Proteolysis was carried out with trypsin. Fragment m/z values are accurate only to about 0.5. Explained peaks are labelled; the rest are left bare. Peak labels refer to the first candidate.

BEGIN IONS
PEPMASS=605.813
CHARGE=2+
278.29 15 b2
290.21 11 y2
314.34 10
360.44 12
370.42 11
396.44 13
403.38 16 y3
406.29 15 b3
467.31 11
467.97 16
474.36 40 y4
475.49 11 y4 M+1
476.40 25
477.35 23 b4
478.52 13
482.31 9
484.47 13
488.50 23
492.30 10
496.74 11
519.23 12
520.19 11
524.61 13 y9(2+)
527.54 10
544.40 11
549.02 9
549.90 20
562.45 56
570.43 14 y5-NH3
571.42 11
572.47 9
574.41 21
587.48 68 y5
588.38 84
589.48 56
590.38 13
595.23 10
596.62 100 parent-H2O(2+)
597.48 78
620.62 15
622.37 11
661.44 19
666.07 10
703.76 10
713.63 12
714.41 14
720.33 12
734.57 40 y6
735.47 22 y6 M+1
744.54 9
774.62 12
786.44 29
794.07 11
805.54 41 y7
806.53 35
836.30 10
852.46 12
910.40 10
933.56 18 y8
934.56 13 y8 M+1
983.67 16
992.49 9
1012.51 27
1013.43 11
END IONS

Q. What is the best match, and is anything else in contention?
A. YNQAFLALDR
Est. probability: 0.99